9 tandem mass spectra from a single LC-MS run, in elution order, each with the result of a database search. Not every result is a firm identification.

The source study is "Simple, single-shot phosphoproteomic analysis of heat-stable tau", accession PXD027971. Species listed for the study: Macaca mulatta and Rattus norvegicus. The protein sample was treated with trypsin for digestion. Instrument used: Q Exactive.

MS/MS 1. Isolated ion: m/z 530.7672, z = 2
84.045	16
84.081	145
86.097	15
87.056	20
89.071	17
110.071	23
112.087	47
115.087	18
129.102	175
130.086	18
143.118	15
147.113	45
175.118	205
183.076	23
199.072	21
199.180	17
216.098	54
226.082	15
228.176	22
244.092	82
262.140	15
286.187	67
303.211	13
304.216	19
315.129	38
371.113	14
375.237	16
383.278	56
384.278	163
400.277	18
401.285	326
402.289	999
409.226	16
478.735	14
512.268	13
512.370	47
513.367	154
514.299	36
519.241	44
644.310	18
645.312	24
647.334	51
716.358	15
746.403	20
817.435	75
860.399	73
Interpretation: NEAVKQ(deam)QDK
Est. probability: 0.45
Next best: NEAVKQQ(deam)DK (0.40)
The doubt is over which residue is modified.
Interpreted peaks for the leading candidate:
84.045	16	E-H2O immonium
84.081	145	K-NH3 immonium
86.097	15	unassigned
87.056	20	a1
89.071	17	unassigned
110.071	23	unassigned
112.087	47	unassigned
115.087	18	unassigned
129.102	175	y1-H2O
130.086	18	y1-NH3
143.118	15	unassigned
147.113	45	y1
175.118	205	unassigned
183.076	23	unassigned
199.072	21	unassigned
199.180	17	unassigned
216.098	54	a2
226.082	15	b2-H2O
228.176	22	unassigned
244.092	82	b2
262.140	15	y2
286.187	67	unassigned
303.211	13	unassigned
304.216	19	unassigned
315.129	38	b3
371.113	14	unassigned
375.237	16	unassigned
383.278	56	unassigned
384.278	163	unassigned
400.277	18	unassigned
401.285	326	unassigned
402.289	999	unassigned
409.226	16	y7(2+)
478.735	14	unassigned
512.268	13	unassigned
512.370	47	unassigned
513.367	154	unassigned
514.299	36	unassigned
519.241	44	y4
644.310	18	unassigned
645.312	24	unassigned
647.334	51	y5
716.358	15	unassigned
746.403	20	y6
817.435	75	y7
860.399	73	unassigned

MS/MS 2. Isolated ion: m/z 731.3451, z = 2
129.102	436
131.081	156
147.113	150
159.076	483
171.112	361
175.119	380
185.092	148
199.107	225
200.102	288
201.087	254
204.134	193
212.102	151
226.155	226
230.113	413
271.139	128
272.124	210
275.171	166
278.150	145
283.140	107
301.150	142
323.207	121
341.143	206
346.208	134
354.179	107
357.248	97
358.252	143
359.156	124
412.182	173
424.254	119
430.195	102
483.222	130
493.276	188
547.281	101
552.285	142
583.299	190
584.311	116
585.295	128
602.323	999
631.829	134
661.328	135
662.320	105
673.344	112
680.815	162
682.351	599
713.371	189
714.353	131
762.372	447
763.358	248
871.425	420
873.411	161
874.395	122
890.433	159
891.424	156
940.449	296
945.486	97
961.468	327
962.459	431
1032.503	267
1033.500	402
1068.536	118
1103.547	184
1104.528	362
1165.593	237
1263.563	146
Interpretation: SAAQ(deam)AAAQTNSNAAGK
Est. probability: 0.99
Modifications: deamidation on Q4
Chemical formula: C57H96N20O25
Precursor mass error: -6.8 ppm
Explained intensity: 40%
Stretches of unproven order: S1-A2, S11-N12
Interpreted peaks:
129.102	436	y1-H2O
131.081	156	a2
147.113	150	y1
159.076	483	b2
171.112	361	unassigned
175.119	380	unassigned
185.092	148	unassigned
199.107	225	unassigned
200.102	288	internal AAG
201.087	254	unassigned
204.134	193	y2
212.102	151	b3-H2O
226.155	226	unassigned
230.113	413	b3
271.139	128	internal AAQ
272.124	210	internal AAQ(deam)
275.171	166	y3
278.150	145	unassigned
283.140	107	internal AQT-H2O
301.150	142	internal AQT
323.207	121	unassigned
341.143	206	b4-H2O
346.208	134	y4
354.179	107	unassigned
357.248	97	unassigned
358.252	143	unassigned
359.156	124	b4
412.182	173	b5-H2O
424.254	119	unassigned
430.195	102	b5
483.222	130	b6-H2O
493.276	188	unassigned
547.281	101	y6
552.285	142	unassigned
583.299	190	unassigned
584.311	116	unassigned
585.295	128	unassigned
602.323	999	unassigned
631.829	134	unassigned
661.328	135	y7
662.320	105	unassigned
673.344	112	unassigned
680.815	162	unassigned
682.351	599	unassigned
713.371	189	unassigned
714.353	131	unassigned
762.372	447	y8
763.358	248	unassigned
871.425	420	unassigned
873.411	161	y9-NH3
874.395	122	unassigned
890.433	159	y9
891.424	156	unassigned
940.449	296	unassigned
945.486	97	unassigned
961.468	327	y10
962.459	431	unassigned
1032.503	267	y11
1033.500	402	unassigned
1068.536	118	unassigned
1103.547	184	y12
1104.528	362	unassigned
1165.593	237	unassigned
1263.563	146	unassigned

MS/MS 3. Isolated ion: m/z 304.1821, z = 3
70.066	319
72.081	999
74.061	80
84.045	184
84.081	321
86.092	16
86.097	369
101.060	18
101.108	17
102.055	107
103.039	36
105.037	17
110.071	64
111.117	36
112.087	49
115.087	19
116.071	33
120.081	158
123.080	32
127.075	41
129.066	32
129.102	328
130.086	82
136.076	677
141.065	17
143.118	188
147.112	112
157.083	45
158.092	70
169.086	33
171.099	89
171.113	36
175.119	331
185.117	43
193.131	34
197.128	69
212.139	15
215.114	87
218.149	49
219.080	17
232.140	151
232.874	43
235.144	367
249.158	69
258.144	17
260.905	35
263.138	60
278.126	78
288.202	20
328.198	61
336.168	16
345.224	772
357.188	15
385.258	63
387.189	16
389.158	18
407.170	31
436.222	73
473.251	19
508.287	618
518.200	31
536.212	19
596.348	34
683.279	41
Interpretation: KWNPPLR
Est. probability: 0.25
Interpreted peaks:
70.066	319	P immonium
72.081	999	unassigned
74.061	80	unassigned
84.045	184	unassigned
84.081	321	K-NH3 immonium
86.092	16	unassigned
86.097	369	L/I immonium
101.060	18	unassigned
101.108	17	a1
102.055	107	unassigned
103.039	36	unassigned
105.037	17	unassigned
110.071	64	unassigned
111.117	36	unassigned
112.087	49	R-NH3 immonium
115.087	19	unassigned
116.071	33	unassigned
120.081	158	unassigned
123.080	32	unassigned
127.075	41	unassigned
129.066	32	unassigned
129.102	328	unassigned
130.086	82	unassigned
136.076	677	unassigned
141.065	17	unassigned
143.118	188	unassigned
147.112	112	unassigned
157.083	45	unassigned
158.092	70	b2(2+)
169.086	33	unassigned
171.099	89	unassigned
171.113	36	unassigned
175.119	331	y1
185.117	43	unassigned
193.131	34	y3(2+)
197.128	69	unassigned
212.139	15	unassigned
215.114	87	b3(2+)
218.149	49	unassigned
219.080	17	unassigned
232.140	151	unassigned
232.874	43	unassigned
235.144	367	unassigned
249.158	69	unassigned
258.144	17	unassigned
260.905	35	unassigned
263.138	60	unassigned
278.126	78	unassigned
288.202	20	y2
328.198	61	unassigned
336.168	16	unassigned
345.224	772	unassigned
357.188	15	unassigned
385.258	63	y3
387.189	16	unassigned
389.158	18	unassigned
407.170	31	unassigned
436.222	73	unassigned
473.251	19	unassigned
508.287	618	unassigned
518.200	31	unassigned
536.212	19	unassigned
596.348	34	y5
683.279	41	unassigned

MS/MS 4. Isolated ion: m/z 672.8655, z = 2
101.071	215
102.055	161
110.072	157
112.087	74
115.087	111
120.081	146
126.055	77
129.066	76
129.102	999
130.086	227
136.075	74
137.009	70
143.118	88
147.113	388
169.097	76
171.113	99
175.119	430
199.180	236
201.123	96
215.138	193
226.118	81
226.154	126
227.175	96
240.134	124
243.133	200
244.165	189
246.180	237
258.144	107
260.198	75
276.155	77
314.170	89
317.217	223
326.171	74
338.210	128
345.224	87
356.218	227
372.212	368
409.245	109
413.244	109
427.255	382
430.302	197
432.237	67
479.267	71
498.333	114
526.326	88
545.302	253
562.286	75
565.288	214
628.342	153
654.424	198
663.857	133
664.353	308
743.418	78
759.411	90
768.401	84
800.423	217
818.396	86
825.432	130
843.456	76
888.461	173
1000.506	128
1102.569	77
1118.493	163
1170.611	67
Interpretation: RLASVSADAEVAR
Est. probability: 0.50
Interpreted peaks:
101.071	215	unassigned
102.055	161	E immonium
110.072	157	unassigned
112.087	74	R-NH3 immonium
115.087	111	unassigned
120.081	146	unassigned
126.055	77	unassigned
129.066	76	unassigned
129.102	999	unassigned
130.086	227	unassigned
136.075	74	unassigned
137.009	70	unassigned
143.118	88	unassigned
147.113	388	unassigned
169.097	76	unassigned
171.113	99	unassigned
175.119	430	y1
199.180	236	unassigned
201.123	96	unassigned
215.138	193	unassigned
226.118	81	unassigned
226.154	126	unassigned
227.175	96	unassigned
240.134	124	unassigned
243.133	200	unassigned
244.165	189	unassigned
246.180	237	unassigned
258.144	107	unassigned
260.198	75	unassigned
276.155	77	unassigned
314.170	89	unassigned
317.217	223	unassigned
326.171	74	unassigned
338.210	128	unassigned
345.224	87	y3
356.218	227	unassigned
372.212	368	unassigned
409.245	109	unassigned
413.244	109	unassigned
427.255	382	unassigned
430.302	197	unassigned
432.237	67	unassigned
479.267	71	unassigned
498.333	114	unassigned
526.326	88	unassigned
545.302	253	y5
562.286	75	unassigned
565.288	214	unassigned
628.342	153	unassigned
654.424	198	unassigned
663.857	133	p-H2O(2+)
664.353	308	p-NH3(2+)
743.418	78	unassigned
759.411	90	unassigned
768.401	84	unassigned
800.423	217	b8
818.396	86	y8
825.432	130	unassigned
843.456	76	unassigned
888.461	173	unassigned
1000.506	128	b10
1102.569	77	unassigned
1118.493	163	unassigned
1170.611	67	b12

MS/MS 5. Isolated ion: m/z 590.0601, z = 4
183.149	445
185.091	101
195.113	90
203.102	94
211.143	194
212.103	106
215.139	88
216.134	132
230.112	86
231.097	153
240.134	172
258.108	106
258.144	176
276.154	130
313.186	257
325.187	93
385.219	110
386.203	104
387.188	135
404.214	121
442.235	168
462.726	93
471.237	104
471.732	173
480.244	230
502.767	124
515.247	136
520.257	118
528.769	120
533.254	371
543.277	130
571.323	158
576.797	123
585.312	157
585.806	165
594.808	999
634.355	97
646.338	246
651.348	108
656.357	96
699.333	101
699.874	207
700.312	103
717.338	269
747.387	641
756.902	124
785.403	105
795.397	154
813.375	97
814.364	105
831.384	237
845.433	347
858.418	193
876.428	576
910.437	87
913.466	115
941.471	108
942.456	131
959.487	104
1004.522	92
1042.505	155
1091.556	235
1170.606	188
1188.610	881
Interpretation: none found

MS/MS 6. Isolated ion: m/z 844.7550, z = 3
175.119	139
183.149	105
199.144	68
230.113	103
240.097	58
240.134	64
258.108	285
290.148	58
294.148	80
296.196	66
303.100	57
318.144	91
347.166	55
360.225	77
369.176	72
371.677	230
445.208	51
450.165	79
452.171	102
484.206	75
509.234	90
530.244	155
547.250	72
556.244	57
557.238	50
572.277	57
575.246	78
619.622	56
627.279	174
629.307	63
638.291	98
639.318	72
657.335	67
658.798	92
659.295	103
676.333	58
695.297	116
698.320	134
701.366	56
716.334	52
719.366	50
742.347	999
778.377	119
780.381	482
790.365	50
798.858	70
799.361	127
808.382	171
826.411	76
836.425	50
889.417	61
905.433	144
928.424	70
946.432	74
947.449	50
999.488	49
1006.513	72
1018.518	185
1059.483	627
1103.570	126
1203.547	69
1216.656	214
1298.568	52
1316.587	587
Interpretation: VVPLP(ox)GPP(ox)GAEGLP(ox)GSP(ox)GFP(ox)GPQGDR
Est. probability: 0.65
Interpreted peaks:
175.119	139	y1
183.149	105	unassigned
199.144	68	b2
230.113	103	unassigned
240.097	58	internal GAE-H2O
240.134	64	unassigned
258.108	285	internal GAE
290.148	58	y2
294.148	80	unassigned
296.196	66	b3
303.100	57	unassigned
318.144	91	internal P(ox)GF
347.166	55	y3
360.225	77	unassigned
369.176	72	unassigned
371.677	230	y7(2+)
445.208	51	y8(2+)
450.165	79	unassigned
452.171	102	unassigned
484.206	75	unassigned
509.234	90	internal P(ox)GPP(ox)GA
530.244	155	y10(2+)
547.250	72	unassigned
556.244	57	unassigned
557.238	50	unassigned
572.277	57	y5
575.246	78	internal P(ox)GSP(ox)GF
619.622	56	unassigned
627.279	174	unassigned
629.307	63	y6
638.291	98	unassigned
639.318	72	unassigned
657.335	67	unassigned
658.798	92	y13(2+)
659.295	103	y13(2+) iso1
676.333	58	unassigned
695.297	116	unassigned
698.320	134	unassigned
701.366	56	unassigned
716.334	52	unassigned
719.366	50	unassigned
742.347	999	y7
778.377	119	unassigned
780.381	482	unassigned
790.365	50	unassigned
798.858	70	unassigned
799.361	127	y16-H2O(2+)
808.382	171	unassigned
826.411	76	unassigned
836.425	50	unassigned
889.417	61	y8
905.433	144	unassigned
928.424	70	y9-H2O
946.432	74	y9
947.449	50	unassigned
999.488	49	unassigned
1006.513	72	unassigned
1018.518	185	unassigned
1059.483	627	y10
1103.570	126	b12
1203.547	69	y12
1216.656	214	b13
1298.568	52	y13-H2O
1316.587	587	y13

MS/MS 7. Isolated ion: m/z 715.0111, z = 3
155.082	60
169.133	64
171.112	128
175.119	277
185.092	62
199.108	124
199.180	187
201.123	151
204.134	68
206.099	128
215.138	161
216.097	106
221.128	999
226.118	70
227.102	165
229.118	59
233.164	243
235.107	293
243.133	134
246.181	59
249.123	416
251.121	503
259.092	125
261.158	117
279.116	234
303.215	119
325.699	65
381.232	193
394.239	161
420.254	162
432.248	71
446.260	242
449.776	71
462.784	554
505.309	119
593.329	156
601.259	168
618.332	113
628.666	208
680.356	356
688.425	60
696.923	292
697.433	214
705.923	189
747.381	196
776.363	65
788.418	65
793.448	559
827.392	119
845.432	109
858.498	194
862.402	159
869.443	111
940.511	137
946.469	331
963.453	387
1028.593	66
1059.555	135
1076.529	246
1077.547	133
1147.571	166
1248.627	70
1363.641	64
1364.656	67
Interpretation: TFLETSTDTAITN(deam)EWEKR
Est. probability: 0.99
Modifications: deamidation on N13
Chemical formula: C93H143N23O35
Precursor mass error: -0.1 ppm
Explained intensity: 28%
Stretches of unproven order: T1-F2, L3-T5, S6-T7
Interpreted peaks:
155.082	60	unassigned
169.133	64	unassigned
171.112	128	unassigned
175.119	277	y1
185.092	62	unassigned
199.108	124	unassigned
199.180	187	unassigned
201.123	151	unassigned
204.134	68	unassigned
206.099	128	unassigned
215.138	161	unassigned
216.097	106	unassigned
221.128	999	a2
226.118	70	unassigned
227.102	165	unassigned
229.118	59	unassigned
233.164	243	unassigned
235.107	293	unassigned
243.133	134	unassigned
246.181	59	unassigned
249.123	416	b2
251.121	503	unassigned
259.092	125	unassigned
261.158	117	unassigned
279.116	234	unassigned
303.215	119	y2
325.699	65	unassigned
381.232	193	unassigned
394.239	161	unassigned
420.254	162	unassigned
432.248	71	y3
446.260	242	unassigned
449.776	71	unassigned
462.784	554	unassigned
505.309	119	unassigned
593.329	156	unassigned
601.259	168	unassigned
618.332	113	y4
628.666	208	unassigned
680.356	356	unassigned
688.425	60	unassigned
696.923	292	unassigned
697.433	214	unassigned
705.923	189	unassigned
747.381	196	y5
776.363	65	y13(2+)
788.418	65	unassigned
793.448	559	unassigned
827.392	119	unassigned
845.432	109	unassigned
858.498	194	unassigned
862.402	159	y6
869.443	111	unassigned
940.511	137	unassigned
946.469	331	unassigned
963.453	387	y7
1028.593	66	unassigned
1059.555	135	unassigned
1076.529	246	y8
1077.547	133	unassigned
1147.571	166	y9
1248.627	70	y10
1363.641	64	y11
1364.656	67	unassigned

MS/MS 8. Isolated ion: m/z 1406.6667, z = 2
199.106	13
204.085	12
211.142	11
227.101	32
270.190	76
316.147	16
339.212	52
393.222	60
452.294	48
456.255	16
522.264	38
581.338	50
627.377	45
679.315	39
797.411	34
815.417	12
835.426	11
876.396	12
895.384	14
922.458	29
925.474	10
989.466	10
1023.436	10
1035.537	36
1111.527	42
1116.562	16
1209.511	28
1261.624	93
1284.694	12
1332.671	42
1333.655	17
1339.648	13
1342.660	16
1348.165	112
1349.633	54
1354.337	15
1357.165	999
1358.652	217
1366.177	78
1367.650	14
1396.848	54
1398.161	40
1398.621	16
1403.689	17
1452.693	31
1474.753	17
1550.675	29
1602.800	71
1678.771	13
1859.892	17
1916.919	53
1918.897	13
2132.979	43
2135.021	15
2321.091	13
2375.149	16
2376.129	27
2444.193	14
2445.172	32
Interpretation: RLS(ph)LESEGAGEGAAAAPELSALEEAFR picked at isotope +1
Est. probability: 0.99
Modifications: phosphorylation on S3
Chemical formula: C116H188N33O46P
Explained intensity: 70%
Stretches of unproven order: R1-L2, L4-E5, S6-E7, G10-E11, G12-A13, P17-E18, A21-E23, A25-R27
Interpreted peaks:
199.106	13	internal PE-CO
204.085	12	unassigned
211.142	11	unassigned
227.101	32	internal PE
270.190	76	b2
316.147	16	unassigned
339.212	52	b3-H3PO4
393.222	60	y3
452.294	48	b4-H3PO4
456.255	16	unassigned
522.264	38	y4
581.338	50	b5-H3PO4
627.377	45	unassigned
679.315	39	b5
797.411	34	b7-H3PO4
815.417	12	unassigned
835.426	11	y7
876.396	12	unassigned
895.384	14	b7
922.458	29	y8
925.474	10	b9-H3PO4
989.466	10	unassigned
1023.436	10	b9
1035.537	36	y9
1111.527	42	b11-H3PO4
1116.562	16	unassigned
1209.511	28	b11
1261.624	93	y11
1284.694	12	unassigned
1332.671	42	y12
1333.655	17	unassigned
1339.648	13	unassigned
1342.660	16	unassigned
1348.165	112	unassigned
1349.633	54	unassigned
1354.337	15	unassigned
1357.165	999	p-H3PO4(2+)
1358.652	217	unassigned
1366.177	78	unassigned
1367.650	14	unassigned
1396.848	54	unassigned
1398.161	40	unassigned
1398.621	16	unassigned
1403.689	17	y13
1452.693	31	b16-H3PO4
1474.753	17	y14
1550.675	29	b16
1602.800	71	y16
1678.771	13	b18-H3PO4
1859.892	17	y19
1916.919	53	y20
1918.897	13	unassigned
2132.979	43	y22
2135.021	15	unassigned
2321.091	13	b24-H3PO4
2375.149	16	y24
2376.129	27	unassigned
2444.193	14	unassigned
2445.172	32	unassigned

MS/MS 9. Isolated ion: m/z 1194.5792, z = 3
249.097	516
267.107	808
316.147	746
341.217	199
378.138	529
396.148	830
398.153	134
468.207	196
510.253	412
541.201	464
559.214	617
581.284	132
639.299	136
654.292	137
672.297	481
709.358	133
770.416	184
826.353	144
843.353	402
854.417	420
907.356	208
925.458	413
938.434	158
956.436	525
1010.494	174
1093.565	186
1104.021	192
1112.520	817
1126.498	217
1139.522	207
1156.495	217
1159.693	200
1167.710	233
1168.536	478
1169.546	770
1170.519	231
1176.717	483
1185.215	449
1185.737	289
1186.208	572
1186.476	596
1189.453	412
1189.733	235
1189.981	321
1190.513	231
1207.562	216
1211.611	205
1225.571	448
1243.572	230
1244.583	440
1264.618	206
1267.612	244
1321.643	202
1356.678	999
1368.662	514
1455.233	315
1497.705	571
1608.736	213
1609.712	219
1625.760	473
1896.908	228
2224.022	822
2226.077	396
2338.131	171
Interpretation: EHEYLGNLSTVLPTEGTLQETVNEASKEFSEK picked at isotope +2
Est. probability: 0.99
Modifications: none
Chemical formula: C155H243N39O58
Explained intensity: 62%
Stretches of unproven order: E1-H2, G6-N7, S9-V11, P13-E15, G16-L18, N23-E24, S26-K27, F29-K32
Interpreted peaks:
249.097	516	b2-H2O
267.107	808	b2
316.147	746	unassigned
341.217	199	unassigned
378.138	529	b3-H2O
396.148	830	b3
398.153	134	unassigned
468.207	196	unassigned
510.253	412	y4
541.201	464	b4-H2O
559.214	617	b4
581.284	132	unassigned
639.299	136	y5
654.292	137	b5-H2O
672.297	481	b5
709.358	133	unassigned
770.416	184	unassigned
826.353	144	unassigned
843.353	402	b7
854.417	420	y7
907.356	208	unassigned
925.458	413	y8
938.434	158	b8-H2O
956.436	525	b8
1010.494	174	unassigned
1093.565	186	unassigned
1104.021	192	y20-NH3(2+)
1112.520	817	y20(2+)
1126.498	217	b10-H2O
1139.522	207	unassigned
1156.495	217	unassigned
1159.693	200	unassigned
1167.710	233	unassigned
1168.536	478	y10
1169.546	770	y10 iso1
1170.519	231	unassigned
1176.717	483	unassigned
1185.215	449	unassigned
1185.737	289	unassigned
1186.208	572	unassigned
1186.476	596	unassigned
1189.453	412	unassigned
1189.733	235	unassigned
1189.981	321	unassigned
1190.513	231	unassigned
1207.562	216	unassigned
1211.611	205	unassigned
1225.571	448	b11-H2O
1243.572	230	b11
1244.583	440	b11 iso1
1264.618	206	unassigned
1267.612	244	y11
1321.643	202	unassigned
1356.678	999	b12
1368.662	514	y12
1455.233	315	unassigned
1497.705	571	y13
1608.736	213	y14-NH3
1609.712	219	unassigned
1625.760	473	y14
1896.908	228	y17
2224.022	822	y20
2226.077	396	unassigned
2338.131	171	unassigned